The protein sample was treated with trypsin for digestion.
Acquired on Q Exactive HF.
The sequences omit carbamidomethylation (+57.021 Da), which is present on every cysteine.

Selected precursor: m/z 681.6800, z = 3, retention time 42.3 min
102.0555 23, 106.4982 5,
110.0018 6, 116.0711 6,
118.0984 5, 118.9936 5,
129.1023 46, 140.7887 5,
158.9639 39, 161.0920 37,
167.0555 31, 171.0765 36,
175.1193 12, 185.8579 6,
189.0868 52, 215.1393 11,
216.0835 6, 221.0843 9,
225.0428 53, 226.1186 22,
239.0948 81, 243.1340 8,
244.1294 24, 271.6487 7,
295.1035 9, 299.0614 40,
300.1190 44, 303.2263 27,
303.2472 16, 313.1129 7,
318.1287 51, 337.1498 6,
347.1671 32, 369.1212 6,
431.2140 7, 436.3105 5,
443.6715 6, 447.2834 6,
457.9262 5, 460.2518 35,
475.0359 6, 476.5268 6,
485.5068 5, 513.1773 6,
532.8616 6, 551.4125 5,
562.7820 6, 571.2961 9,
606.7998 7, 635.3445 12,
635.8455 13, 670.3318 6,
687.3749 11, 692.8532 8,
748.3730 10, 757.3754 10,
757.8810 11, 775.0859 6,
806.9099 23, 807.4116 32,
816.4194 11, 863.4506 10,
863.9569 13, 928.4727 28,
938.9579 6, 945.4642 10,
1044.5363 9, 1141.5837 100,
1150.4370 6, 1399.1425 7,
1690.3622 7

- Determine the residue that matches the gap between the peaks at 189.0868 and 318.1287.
  Observed difference: 129.0419. Matching residue: glutamate (E). Residue mass: 129.0426.

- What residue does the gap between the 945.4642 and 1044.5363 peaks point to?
  With a residue mass of 99.0684, valine (V) matches the gap of 99.0721.

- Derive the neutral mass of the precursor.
  By the relation M = (m/z − 1.00728) × 3, M is 2042.018 Da.

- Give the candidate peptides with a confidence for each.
  TSEIVEDKPVEENLIGDR (near certain, 99%)

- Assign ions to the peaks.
  102.06 immonium E, 161.09 a(2), 171.08 b(2)-H2O, 175.12 y(1), 189.09 b(2), 215.14 internal EI-CO, 243.13 internal EI, 244.13 internal DK, 300.12 b(3)-H2O, 318.13 b(3), 347.17 y(3), 431.21 b(4), 460.25 y(4), 562.78 y(10)-NH3²⁺, 571.30 y(10)²⁺, 635.34 y(11)²⁺, 635.85 y(11)²⁺ iso1, 687.37 y(6), 692.85 y(12)²⁺, 748.37 y(13)-H2O²⁺, 757.38 y(13)²⁺, 757.88 y(13)²⁺ iso1, 806.91 y(14)²⁺, 807.41 y(14)²⁺ iso1, 816.42 y(7), 863.45 y(15)²⁺, 863.96 y(15)²⁺ iso1, 945.46 y(8), 1044.54 y(9), 1141.58 y(10)

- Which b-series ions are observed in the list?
  b2, b3 and b4.

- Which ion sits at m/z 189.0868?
  m/z 189.0868 corresponds to b(2), i.e. the first 2 residues (TS), charge 1+.

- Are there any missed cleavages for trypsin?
  No site was missed.

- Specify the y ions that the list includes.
  y1, y3, y4, y6, y7, y8, y9, y10, y11, y12, y13, y14 and y15.